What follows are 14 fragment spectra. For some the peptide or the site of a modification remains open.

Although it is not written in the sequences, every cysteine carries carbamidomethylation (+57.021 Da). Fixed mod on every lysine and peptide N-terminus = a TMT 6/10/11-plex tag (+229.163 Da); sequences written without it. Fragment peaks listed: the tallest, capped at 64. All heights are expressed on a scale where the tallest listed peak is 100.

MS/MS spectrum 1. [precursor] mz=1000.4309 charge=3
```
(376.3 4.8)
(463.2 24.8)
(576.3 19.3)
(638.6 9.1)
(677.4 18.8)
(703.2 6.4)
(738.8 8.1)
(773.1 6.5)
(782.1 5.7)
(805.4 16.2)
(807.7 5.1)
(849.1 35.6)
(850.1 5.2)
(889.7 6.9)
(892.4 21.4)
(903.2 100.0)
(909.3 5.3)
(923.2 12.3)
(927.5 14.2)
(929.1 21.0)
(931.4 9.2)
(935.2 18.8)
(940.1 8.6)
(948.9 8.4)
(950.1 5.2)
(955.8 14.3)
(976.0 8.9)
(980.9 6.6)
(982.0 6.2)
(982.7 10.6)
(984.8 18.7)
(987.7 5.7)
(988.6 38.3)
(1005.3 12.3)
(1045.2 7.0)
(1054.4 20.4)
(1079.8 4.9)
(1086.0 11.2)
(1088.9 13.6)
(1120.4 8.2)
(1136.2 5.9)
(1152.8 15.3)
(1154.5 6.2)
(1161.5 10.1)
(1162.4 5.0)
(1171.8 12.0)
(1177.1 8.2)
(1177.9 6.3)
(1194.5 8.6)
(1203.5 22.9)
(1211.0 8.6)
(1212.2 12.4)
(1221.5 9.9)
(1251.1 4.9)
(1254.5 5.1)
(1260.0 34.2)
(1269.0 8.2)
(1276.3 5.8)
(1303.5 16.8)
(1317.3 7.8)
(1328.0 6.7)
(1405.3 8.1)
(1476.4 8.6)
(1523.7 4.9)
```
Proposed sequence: DSHS[Phospho]S[Phospho]EEDEASSQTDLSQTISK
Certainty: 0.40
Runners-up: DS[Phospho]HS[Phospho]SEEDEASSQTDLSQTISK (0.30); DS[Phospho]HSS[Phospho]EEDEASSQTDLSQTISK (0.30)
Assignments for the first candidate:
mz,ion
376.3,y1
463.2,y2
576.3,y3
677.4,y4
805.4,y5
892.4,y6
1120.4,y8
1221.5,y9
1523.7,y12
984.8,y16^2
1328.0,y21^2
903.2,b5
1276.3,b8
638.6,b8^2
1405.3,b9
703.2,b9^2
1476.4,b10
738.8,b10^2
782.1,b11^2
889.7,b13^2
940.1,b14^2
1054.4,b16^2
1269.0,b20^2
773.1,b11-H2O^2
931.4,b14-H2O^2
948.9,b15-H3PO4^2
1005.3,b16-H3PO4^2
1088.9,b17-H2O^2
1152.8,b18-H2O^2
1260.0,b20-H2O^2
1303.5,b21-H2O^2
988.6,b15-H2O^2 or y7-NH3
1203.5,b19-H2O^2 or y9-H2O

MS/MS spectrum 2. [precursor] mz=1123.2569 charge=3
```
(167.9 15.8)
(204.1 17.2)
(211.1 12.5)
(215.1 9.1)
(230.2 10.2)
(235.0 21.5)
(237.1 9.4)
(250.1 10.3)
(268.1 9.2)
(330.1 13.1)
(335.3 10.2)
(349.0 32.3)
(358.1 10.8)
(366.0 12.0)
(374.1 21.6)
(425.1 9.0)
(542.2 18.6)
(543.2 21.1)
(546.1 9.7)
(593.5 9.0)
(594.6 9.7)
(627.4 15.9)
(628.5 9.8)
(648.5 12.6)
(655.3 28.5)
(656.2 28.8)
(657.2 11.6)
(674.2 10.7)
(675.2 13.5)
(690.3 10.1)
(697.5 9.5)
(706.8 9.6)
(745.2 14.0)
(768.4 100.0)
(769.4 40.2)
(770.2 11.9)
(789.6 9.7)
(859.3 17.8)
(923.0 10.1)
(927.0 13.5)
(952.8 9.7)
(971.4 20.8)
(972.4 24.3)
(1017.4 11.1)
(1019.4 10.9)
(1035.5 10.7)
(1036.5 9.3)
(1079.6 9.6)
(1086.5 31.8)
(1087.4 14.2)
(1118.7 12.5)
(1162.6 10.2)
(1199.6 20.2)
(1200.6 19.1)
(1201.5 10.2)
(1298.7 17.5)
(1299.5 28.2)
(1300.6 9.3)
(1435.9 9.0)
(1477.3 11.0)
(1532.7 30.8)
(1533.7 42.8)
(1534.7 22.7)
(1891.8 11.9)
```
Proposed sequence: GSPALLPST[Phospho]PTM[Oxidation]PLFPHVLDLLAPLDSSR
Certainty: 0.70
Runners-up: GSPALLPSTPT[Phospho]M[Oxidation]PLFPHVLDLLAPLDSSR (0.15); GSPALLPS[Phospho]TPTM[Oxidation]PLFPHVLDLLAPLDSSR (0.10)
Assignments for the first candidate:
mz,ion
349.0,y3
674.2,y6
745.2,y7
971.4,y9
1086.5,y10
1532.7,y14
1019.4,y18^2
374.1,b2
542.2,b4
655.3,b5
768.4,b6
656.2,y6-H2O
1035.5,b9-H3PO4 or b17^2
1298.7,y12 or b23-H3PO4^2
769.4,b6 13C
1087.4,y10 13C

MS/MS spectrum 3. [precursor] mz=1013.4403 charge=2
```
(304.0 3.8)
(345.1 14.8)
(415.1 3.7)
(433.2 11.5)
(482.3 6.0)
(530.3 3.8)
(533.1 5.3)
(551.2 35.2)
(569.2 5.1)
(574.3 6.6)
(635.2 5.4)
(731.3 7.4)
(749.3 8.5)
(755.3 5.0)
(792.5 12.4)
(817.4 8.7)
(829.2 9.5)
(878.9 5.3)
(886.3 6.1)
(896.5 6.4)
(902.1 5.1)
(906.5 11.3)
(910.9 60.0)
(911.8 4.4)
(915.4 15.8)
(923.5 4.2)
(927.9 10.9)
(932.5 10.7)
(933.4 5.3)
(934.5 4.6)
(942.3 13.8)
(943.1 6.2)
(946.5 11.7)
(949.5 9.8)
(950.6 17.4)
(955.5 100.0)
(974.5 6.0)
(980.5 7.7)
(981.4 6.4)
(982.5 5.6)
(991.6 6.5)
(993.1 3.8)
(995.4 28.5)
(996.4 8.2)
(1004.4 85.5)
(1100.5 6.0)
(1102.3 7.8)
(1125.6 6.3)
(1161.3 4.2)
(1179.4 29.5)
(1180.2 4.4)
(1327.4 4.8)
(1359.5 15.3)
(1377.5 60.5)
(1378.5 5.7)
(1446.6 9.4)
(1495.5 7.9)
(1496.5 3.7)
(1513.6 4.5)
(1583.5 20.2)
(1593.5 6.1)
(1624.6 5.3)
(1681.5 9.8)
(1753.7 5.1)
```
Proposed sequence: DHS[Phospho]PTPSVFNSDEER
Certainty: 0.75
Runners-up: DHSPT[Phospho]PSVFNSDEER (0.20)
Assignments for the first candidate:
mz,ion
304.0,y2
433.2,y3
635.2,y5
749.3,y6
995.4,y8
1179.4,y10
1377.5,y12
1681.5,y14
345.1,b1
482.3,b2
415.1,y3-H2O
530.3,y4-H2O
731.3,y6-H2O
1446.6,y13-H3PO4
1583.5,y14-H3PO4
792.5,y14-H3PO4^2
551.2,b3-H3PO4
829.2,b5-H2O
933.4,b7-H3PO4
1495.5,b12-H3PO4
1624.6,b13-H3PO4
1753.7,b14-H3PO4
1004.4,precursor-H2O^2
996.4,y8 13C
1378.5,y12 13C
1496.5,b12-H3PO4 13C

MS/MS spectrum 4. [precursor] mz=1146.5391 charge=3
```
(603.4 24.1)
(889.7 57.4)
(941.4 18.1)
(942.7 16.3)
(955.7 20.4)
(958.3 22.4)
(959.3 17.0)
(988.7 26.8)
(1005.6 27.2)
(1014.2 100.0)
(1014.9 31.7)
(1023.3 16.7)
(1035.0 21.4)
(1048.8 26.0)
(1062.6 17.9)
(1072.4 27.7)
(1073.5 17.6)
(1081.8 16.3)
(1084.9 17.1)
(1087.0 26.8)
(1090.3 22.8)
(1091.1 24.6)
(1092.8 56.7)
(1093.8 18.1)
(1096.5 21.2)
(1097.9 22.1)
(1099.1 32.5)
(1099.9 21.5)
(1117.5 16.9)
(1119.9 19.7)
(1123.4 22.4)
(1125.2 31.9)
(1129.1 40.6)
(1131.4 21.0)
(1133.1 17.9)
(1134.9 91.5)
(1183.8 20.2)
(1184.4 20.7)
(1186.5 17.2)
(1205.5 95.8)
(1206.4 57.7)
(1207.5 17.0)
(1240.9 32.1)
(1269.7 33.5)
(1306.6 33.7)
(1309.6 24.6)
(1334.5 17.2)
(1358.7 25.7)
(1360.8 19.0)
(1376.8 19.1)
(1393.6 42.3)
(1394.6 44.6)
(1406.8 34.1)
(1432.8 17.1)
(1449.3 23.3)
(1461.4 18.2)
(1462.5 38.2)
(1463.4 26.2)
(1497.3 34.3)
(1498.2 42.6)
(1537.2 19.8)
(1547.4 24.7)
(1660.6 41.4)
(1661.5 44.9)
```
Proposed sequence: no peptide assigned

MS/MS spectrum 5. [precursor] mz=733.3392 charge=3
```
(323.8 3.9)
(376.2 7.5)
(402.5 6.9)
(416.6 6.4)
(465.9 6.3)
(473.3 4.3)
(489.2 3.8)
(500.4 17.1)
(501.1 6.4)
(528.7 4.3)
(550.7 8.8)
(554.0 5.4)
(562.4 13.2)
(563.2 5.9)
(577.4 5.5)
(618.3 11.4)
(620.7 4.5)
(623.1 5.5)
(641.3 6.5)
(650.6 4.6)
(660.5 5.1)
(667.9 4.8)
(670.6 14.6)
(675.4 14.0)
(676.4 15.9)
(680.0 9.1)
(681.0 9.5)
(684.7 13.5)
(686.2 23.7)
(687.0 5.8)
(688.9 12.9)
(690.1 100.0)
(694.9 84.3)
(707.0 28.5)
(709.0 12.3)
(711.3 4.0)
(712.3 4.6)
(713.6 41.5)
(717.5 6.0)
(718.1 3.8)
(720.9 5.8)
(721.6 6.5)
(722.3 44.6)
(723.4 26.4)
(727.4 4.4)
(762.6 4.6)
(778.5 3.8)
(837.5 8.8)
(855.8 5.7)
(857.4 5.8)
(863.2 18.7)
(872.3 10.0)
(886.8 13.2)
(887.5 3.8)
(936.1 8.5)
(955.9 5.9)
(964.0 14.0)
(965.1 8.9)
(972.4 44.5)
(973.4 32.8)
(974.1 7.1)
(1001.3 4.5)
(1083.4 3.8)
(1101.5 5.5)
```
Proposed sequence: VCADRVS[Phospho]TYDCGEK
Certainty: 0.75
Runners-up: VCADRVST[Phospho]YDCGEK (0.25)
Assignments for the first candidate:
mz,ion
376.2,y1
562.4,y3
722.3,y4
837.5,y5
1101.5,y7
684.7,y9^2
762.6,y10^2
489.2,b2
675.4,b4
713.6,y10-H3PO4^2
500.4,b7-H3PO4^2
690.1,b10-H3PO4^2
863.2,b13-H3PO4^2
563.2,y3 13C
723.4,y4 13C

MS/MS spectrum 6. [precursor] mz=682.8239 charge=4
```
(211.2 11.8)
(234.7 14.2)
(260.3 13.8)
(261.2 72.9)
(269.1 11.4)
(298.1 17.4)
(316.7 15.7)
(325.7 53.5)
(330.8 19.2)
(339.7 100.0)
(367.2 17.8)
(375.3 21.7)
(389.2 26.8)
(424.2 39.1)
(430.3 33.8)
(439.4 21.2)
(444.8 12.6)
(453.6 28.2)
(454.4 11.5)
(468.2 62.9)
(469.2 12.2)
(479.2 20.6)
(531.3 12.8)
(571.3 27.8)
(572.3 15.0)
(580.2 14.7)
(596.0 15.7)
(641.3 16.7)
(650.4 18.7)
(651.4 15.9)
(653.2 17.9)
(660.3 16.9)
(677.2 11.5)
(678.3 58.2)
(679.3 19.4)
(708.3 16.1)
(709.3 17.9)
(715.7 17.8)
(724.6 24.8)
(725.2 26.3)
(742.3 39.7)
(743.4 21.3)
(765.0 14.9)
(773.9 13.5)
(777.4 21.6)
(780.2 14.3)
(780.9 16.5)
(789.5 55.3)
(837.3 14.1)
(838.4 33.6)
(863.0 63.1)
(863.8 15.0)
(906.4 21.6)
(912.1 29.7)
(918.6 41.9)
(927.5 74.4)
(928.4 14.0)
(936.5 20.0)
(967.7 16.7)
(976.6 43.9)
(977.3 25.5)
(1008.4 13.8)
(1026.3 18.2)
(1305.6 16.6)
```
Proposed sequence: HTPLVEFEEEESDKRES[Phospho]E
Certainty: 0.95
Runners-up: HTPLVEFEEEES[Phospho]DKRESE (0.05)
Assignments for the first candidate:
mz,ion
479.2,y5^2
580.2,y7^2
709.3,y9^2
773.9,y10^2
838.4,y11^2
912.1,y12^2
976.6,y13^2
1026.3,y14^2
367.2,b1
468.2,b2
234.7,b2^2
339.7,b4^2
777.4,b5
389.2,b5^2
906.4,b6
453.6,b6^2
430.3,y5-H3PO4^2
531.3,y7-H3PO4^2
789.5,y11-H3PO4^2
863.0,y12-H3PO4^2
927.5,y13-H3PO4^2
660.3,b4-H2O or y9-H3PO4^2
469.2,b2 13C

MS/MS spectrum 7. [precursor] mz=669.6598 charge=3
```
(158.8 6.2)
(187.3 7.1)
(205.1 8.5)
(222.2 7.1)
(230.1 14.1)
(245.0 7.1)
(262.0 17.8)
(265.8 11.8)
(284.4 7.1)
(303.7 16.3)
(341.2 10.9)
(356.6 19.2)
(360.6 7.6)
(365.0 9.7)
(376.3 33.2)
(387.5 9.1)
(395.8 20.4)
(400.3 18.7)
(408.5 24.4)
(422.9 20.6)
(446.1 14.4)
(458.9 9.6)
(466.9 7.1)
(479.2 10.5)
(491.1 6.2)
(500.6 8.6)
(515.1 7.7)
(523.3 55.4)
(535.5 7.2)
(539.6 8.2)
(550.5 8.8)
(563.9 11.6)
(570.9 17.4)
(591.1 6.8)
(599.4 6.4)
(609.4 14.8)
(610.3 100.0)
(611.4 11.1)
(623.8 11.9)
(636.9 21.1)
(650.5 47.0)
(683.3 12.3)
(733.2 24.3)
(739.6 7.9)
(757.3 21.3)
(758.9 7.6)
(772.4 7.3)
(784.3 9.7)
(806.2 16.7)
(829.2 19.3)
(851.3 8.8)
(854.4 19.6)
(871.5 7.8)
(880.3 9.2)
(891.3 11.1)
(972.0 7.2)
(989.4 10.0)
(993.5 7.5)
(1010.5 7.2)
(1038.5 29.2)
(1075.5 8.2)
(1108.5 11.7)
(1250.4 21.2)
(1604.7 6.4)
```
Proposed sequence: FGESTT[Phospho]GFNFSFK
Certainty: 0.35
Runners-up: FGEST[Phospho]TGFNFSFK (0.35); FGES[Phospho]TTGFNFSFK (0.25)
Assignments for the first candidate:
mz,ion
376.3,y1
523.3,y2
610.3,y3
757.3,y4
871.5,y5
1075.5,y7
466.9,b6^2
989.4,b7
1250.4,b9
854.4,y5-NH3
733.2,b5-H2O
891.3,b7-H3PO4
446.1,b7-H3PO4^2
1038.5,b8-H3PO4
650.5,b10-H3PO4^2 or b4
611.4,y3 13C

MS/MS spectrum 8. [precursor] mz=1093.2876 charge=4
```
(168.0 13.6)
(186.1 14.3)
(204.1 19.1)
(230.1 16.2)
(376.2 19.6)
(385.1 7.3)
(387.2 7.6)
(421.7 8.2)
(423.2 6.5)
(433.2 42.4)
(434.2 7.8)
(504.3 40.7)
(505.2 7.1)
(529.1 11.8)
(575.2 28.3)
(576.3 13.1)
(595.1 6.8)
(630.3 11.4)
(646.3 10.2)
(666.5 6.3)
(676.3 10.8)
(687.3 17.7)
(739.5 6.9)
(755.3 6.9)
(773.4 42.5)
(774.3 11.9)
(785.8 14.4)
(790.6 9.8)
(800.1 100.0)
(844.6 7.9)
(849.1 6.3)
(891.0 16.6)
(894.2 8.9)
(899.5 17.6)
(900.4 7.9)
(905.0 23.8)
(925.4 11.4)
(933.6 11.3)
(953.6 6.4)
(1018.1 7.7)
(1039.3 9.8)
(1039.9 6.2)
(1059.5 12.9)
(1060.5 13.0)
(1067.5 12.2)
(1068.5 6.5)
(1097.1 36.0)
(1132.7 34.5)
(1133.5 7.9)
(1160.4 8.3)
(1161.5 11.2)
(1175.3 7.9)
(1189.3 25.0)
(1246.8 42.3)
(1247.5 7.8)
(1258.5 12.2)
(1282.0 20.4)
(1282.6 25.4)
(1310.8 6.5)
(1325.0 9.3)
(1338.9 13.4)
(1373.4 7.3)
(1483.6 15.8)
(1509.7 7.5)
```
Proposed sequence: EGITGPPADSSKPIGPDDAIDALSSDFTCGS[Phospho]PTAAGK
Certainty: 0.95
Runners-up: none
Assignments:
mz,ion
376.2,y1
433.2,y2
504.3,y3
575.2,y4
676.3,y5
773.4,y6
387.2,y6^2
1258.5,y10
1247.5,y33^3
529.1,b3
630.3,b4
687.3,b5
1067.5,b9
800.1,b12^2
905.0,b14^2
933.6,b15^2
1097.1,b18^2
1132.7,b19^2
1189.3,b20^2
1246.8,b21^2
1282.6,b22^2
1338.9,b23^2
1483.6,b26^2
421.7,y7-H3PO4^2
899.5,y8-H3PO4
1059.5,y9-H3PO4
1509.7,y13-H3PO4
891.0,y16-H3PO4^2
1373.4,b24-H2O^2
434.2,y2 13C
505.2,y3 13C
576.3,y4 13C
774.3,y6 13C
900.4,y8-H3PO4 13C
1068.5,b9 13C

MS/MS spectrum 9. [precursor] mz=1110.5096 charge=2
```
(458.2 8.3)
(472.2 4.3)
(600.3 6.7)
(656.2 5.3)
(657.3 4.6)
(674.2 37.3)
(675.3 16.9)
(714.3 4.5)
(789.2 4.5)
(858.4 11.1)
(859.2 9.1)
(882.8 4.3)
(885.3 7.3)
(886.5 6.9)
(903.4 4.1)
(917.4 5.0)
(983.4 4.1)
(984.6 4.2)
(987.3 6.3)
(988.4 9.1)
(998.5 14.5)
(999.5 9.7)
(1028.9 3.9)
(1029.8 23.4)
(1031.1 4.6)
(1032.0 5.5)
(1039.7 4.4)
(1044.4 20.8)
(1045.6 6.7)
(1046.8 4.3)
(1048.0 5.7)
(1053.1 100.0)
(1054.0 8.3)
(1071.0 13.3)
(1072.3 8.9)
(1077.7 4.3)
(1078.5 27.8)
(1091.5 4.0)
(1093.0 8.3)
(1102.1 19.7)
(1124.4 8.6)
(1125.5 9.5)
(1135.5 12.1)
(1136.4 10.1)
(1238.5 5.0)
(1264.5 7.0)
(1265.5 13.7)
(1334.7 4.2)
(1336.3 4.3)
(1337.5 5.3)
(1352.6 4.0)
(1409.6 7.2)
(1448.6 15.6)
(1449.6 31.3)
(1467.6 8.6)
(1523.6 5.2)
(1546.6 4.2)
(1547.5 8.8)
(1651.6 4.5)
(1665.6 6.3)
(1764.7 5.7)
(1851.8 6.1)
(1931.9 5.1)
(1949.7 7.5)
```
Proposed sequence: EIQNGNLHES[Phospho]DSESVPR
Certainty: 0.98
Runners-up: none
Assignments:
mz,ion
458.2,y4
674.2,y6
789.2,y7
1449.6,y12
472.2,b2
600.3,b3
714.3,b4
885.3,b6
998.5,b7
1135.5,b8
1264.5,b9
1546.6,b11
656.2,y6-H2O
858.4,y8-H3PO4
987.3,y9-H3PO4
1124.4,y10-H3PO4
1448.6,b11-H3PO4
1931.9,b15-NH3
675.3,y6 13C
999.5,b7 13C
1136.4,b8 13C

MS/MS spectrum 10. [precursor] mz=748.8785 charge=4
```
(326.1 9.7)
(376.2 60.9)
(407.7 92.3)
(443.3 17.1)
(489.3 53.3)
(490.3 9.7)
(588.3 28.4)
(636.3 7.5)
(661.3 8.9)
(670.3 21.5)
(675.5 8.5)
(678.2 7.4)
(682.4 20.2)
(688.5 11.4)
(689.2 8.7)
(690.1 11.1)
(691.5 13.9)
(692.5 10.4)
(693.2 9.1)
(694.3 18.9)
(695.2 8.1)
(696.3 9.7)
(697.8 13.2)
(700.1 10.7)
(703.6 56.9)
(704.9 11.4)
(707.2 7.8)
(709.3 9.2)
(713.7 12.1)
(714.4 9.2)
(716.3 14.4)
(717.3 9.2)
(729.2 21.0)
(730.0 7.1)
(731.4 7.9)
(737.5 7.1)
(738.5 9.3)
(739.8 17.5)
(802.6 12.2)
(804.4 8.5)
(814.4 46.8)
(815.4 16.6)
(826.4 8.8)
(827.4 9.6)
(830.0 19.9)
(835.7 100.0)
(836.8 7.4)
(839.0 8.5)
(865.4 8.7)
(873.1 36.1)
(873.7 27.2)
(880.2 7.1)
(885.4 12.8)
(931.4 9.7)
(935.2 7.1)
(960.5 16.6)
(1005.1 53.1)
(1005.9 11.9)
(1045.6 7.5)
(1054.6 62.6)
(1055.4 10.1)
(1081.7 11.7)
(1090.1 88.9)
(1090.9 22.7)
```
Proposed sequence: unassigned

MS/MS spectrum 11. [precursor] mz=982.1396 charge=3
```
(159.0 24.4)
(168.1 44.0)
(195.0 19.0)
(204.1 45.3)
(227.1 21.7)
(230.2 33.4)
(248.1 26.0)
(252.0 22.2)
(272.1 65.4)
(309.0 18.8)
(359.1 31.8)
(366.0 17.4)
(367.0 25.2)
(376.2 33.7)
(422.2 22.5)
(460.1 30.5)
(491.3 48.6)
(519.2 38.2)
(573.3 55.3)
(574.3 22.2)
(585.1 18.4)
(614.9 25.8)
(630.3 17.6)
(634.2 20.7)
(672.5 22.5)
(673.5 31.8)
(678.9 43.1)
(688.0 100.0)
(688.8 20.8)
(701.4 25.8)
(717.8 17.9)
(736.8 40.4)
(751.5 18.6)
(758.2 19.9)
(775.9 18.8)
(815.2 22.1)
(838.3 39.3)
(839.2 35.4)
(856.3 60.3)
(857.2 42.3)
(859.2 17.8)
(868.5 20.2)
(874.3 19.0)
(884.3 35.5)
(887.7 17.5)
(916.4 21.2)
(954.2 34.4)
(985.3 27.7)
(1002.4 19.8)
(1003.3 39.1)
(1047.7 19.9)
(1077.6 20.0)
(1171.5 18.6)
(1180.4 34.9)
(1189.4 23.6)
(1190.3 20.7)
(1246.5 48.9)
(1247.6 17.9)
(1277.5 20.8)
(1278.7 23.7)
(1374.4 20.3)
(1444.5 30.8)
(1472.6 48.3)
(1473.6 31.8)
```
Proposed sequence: ETIQGTGSWGPEPPGPGIPPAYSS[Phospho]PR
Certainty: 0.90
Runners-up: ETIQGTGSWGPEPPGPGIPPAYS[Phospho]SPR (0.10)
Assignments for the first candidate:
mz,ion
272.1,y2
857.2,y7
954.2,y8
736.8,y14^2
359.1,b1
460.1,b2
573.3,b3
701.4,b4
758.2,b5
859.2,b6
916.4,b7
1003.3,b8
1189.4,b9
1246.5,b10
856.3,y8-H3PO4
1180.4,y12-H3PO4
1277.5,y13-H3PO4
985.3,b8-H2O
1171.5,b9-H2O
688.0,y13^2 or y14-H3PO4^2
1472.6,y14 or b12
159.0,immonium W
574.3,b3 13C
1190.3,b9 13C
1247.6,b10 13C

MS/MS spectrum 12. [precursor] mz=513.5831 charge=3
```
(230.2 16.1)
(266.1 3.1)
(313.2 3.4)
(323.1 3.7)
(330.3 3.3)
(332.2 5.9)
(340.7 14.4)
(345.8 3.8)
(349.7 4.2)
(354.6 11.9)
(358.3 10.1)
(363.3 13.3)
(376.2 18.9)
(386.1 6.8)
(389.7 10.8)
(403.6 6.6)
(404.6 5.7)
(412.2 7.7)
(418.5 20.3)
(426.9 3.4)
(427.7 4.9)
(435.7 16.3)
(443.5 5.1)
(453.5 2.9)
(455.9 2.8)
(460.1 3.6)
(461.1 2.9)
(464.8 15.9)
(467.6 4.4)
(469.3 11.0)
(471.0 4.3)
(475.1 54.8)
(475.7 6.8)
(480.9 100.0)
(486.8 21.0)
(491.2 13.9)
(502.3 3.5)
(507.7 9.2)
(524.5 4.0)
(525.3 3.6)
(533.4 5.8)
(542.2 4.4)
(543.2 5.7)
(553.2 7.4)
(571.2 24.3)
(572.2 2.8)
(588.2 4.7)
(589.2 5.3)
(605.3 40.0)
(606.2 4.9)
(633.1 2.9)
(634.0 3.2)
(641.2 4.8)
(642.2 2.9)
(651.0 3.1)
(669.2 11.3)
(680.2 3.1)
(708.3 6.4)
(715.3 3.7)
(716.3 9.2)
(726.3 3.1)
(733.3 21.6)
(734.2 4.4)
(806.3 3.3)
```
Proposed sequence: S[Phospho]SGQHQNDK
Certainty: 0.65
Runners-up: SS[Phospho]GQHQNDK (0.30)
Assignments for the first candidate:
mz,ion
376.2,y1
491.2,y2
605.3,y3
733.3,y4
435.7,y5^2
669.2,b4
806.3,b5
403.6,b5^2
467.6,b6^2
588.2,y3-NH3
716.3,y4-NH3
386.1,b2-H3PO4
571.2,b4-H3PO4
708.3,b5-H3PO4
354.6,b5-H3PO4^2
418.5,b6-H3PO4^2
475.7,b7-H3PO4^2
358.3,y1-H2O or y4-H2O^2
480.9,precursor-H3PO4^3
507.7,precursor-H2O^3
572.2,b4-H3PO4 13C
606.2,y3 13C
734.2,y4 13C

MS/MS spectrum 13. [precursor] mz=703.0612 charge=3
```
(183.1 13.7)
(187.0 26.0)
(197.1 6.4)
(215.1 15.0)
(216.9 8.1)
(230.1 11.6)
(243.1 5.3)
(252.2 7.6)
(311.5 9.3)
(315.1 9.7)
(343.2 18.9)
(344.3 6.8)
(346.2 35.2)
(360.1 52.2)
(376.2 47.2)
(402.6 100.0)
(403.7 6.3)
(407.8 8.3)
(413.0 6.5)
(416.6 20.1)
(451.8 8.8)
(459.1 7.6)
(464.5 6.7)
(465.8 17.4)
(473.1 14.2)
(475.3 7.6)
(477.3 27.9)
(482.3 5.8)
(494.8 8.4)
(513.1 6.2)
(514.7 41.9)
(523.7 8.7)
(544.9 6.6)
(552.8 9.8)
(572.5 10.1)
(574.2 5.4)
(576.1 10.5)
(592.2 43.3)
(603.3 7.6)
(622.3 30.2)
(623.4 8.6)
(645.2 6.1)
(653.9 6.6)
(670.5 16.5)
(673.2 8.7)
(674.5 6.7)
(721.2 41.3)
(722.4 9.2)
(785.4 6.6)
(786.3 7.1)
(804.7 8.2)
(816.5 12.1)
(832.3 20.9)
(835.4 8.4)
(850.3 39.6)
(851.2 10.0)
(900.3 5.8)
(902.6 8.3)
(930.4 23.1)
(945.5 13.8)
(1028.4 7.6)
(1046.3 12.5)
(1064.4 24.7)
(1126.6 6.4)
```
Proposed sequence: LPLS[Phospho]PIITLEEDTK
Certainty: 0.99
Runners-up: none
Assignments:
mz,ion
376.2,y1
477.3,y2
592.2,y3
721.2,y4
850.3,y5
482.3,y6^2
1064.4,y7
343.2,b1
930.4,b6
465.8,b6^2
459.1,y2-H2O
574.2,y3-H2O
785.4,y12-H3PO4^2
622.3,b4-H3PO4
513.1,b7-H2O^2
1126.6,b8-H2O
315.1,a1
523.7,b8-H3PO4^2 or y7-H2O^2
832.3,y5-H2O or b6-H3PO4
945.5,y6-H2O or b7-H3PO4
670.5,precursor-H3PO4^3
623.4,b4-H3PO4 13C
722.4,y4 13C
851.2,y5 13C

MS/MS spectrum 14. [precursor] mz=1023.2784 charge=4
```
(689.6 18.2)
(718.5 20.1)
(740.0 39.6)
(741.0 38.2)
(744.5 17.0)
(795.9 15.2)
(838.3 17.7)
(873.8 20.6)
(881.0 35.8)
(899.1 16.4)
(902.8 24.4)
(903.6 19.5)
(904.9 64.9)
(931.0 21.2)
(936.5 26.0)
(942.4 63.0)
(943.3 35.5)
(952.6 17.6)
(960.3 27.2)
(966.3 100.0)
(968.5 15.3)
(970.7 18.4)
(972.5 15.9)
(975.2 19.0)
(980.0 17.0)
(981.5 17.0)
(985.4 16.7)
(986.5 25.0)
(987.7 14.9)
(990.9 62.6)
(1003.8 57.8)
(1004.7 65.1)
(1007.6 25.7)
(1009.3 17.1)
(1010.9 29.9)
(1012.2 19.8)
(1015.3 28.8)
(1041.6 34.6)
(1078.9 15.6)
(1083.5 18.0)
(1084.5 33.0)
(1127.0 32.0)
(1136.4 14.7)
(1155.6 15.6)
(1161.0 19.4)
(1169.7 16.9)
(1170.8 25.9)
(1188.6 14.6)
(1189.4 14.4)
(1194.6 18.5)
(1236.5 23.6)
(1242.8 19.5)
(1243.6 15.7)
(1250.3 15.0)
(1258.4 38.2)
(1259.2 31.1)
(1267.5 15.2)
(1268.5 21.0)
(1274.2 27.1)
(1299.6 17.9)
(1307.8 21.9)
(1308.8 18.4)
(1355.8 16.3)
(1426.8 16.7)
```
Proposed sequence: unassigned

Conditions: Sample from Homo sapiens. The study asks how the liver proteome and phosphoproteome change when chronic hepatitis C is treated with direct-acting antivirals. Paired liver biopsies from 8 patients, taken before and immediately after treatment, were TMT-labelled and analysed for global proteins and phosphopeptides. Source instrument: Orbitrap Fusion. Fragments were measured at unit resolution, so match them within 0.5 m/z.